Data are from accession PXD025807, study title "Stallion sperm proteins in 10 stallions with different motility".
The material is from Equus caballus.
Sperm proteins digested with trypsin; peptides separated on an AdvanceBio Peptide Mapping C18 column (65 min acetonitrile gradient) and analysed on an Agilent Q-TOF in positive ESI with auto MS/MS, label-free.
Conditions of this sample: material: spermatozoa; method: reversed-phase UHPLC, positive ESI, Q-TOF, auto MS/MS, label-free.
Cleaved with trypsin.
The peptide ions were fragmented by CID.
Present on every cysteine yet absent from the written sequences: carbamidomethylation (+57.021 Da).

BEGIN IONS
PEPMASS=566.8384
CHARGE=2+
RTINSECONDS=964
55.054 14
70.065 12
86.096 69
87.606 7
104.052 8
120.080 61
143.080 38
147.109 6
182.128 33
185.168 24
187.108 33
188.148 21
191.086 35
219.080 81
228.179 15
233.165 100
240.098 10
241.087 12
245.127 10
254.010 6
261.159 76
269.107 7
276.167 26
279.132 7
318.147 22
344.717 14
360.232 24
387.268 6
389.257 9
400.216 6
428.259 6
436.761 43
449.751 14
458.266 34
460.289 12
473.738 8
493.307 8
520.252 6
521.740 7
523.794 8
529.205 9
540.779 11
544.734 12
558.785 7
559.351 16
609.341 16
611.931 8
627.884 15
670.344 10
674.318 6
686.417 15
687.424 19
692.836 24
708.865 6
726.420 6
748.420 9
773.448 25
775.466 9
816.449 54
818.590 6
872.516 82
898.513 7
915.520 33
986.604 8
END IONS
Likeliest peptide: FLKGGALGITR
Assignment confidence: 65%
Close rivals: FIVSPSNLKK [10%]; anything else [25%]
The evidence is split between these peptides.
Measured neutral mass: 1131.662 Da
Peak labels (first sequence):
- imm(L/I), 86.10
- imm(F), 120.08
- a2, 233.17
- b2, 261.16
- y2, 276.17
- b3, 389.26
- b4-H2O, 428.26
- y9++, 436.76
- y10++, 493.31
- y5, 559.35
- b7, 687.42
- b8-H2O, 726.42
- y9, 872.52